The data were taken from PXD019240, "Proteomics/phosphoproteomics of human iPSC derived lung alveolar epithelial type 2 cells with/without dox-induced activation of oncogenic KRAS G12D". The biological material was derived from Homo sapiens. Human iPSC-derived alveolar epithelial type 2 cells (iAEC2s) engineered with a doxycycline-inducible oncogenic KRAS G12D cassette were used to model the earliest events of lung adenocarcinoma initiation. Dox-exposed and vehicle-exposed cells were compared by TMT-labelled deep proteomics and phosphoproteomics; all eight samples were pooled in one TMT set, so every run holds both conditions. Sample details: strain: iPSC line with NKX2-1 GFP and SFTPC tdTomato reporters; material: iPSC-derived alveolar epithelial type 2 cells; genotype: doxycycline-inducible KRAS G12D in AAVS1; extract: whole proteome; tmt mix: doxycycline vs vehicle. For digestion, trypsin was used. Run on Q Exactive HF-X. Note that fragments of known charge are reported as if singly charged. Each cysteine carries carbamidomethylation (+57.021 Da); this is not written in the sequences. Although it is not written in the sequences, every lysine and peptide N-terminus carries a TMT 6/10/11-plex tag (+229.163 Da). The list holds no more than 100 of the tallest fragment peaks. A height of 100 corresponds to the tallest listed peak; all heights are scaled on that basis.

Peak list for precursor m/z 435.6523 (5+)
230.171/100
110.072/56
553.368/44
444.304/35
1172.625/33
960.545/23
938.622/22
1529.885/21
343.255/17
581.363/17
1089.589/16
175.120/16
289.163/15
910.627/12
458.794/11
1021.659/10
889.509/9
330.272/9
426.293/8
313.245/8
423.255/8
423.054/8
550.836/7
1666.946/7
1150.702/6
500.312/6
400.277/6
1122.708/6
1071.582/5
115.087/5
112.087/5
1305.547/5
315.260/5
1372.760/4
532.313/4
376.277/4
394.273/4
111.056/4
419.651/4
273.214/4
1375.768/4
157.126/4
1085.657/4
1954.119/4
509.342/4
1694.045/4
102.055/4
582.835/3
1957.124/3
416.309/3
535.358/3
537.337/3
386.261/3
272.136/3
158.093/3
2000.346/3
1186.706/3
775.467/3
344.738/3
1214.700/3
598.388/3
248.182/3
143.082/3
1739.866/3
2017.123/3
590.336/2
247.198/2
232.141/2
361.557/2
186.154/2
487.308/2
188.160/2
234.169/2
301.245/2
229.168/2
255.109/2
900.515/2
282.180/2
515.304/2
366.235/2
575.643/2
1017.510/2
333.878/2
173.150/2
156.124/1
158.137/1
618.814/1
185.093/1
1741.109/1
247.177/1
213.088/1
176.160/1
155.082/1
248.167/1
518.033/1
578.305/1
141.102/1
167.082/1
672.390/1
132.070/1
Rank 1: LTHKM(ox)EANKENR
Est. probability: 0.99
PTMs: oxidation on M5
Molecular formula: C84[13C]12H163N24[15N]3O27S
Monoisotopic mass: 2173.2246 Da
Precursor error: +0.2 ppm
Explained intensity: 71%
Bond coverage: 10 of 11
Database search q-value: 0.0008
Protein: Stathmin (STMN1, P16949)
Protein's organism: Homo sapiens
Precursor neutral mass: 2173.225 Da
Marked peaks:
102.06 → immonium E
110.07 → immonium H
112.09 → immonium R-NH3
158.09 → y1-NH3+
175.12 → y1+
230.17 → cleaved tag
272.14 → y2-NH3+
282.18 → b3-H2O++
289.16 → y2+
315.26 → a1+
343.26 → b1+
416.31 → a2+
426.29 → b2-H2O+
444.30 → b2+
487.31 → internal KE
553.37 → a3+
581.36 → b3+
618.81 → y8++
672.39 → internal EANK
775.47 → y4+
889.51 → y5+
910.63 → a4+
938.62 → b4+
960.55 → y6+
1021.66 → b5-CH4SO+
1071.58 → y7-H2O+
1085.66 → b5+
1089.59 → y7+
1150.70 → b6-CH4SO+
1172.63 → y8-CH4SO+
1186.71 → a6+
1214.70 → b6+
1529.89 → y9-CH4SO+
1666.95 → y10-CH4SO+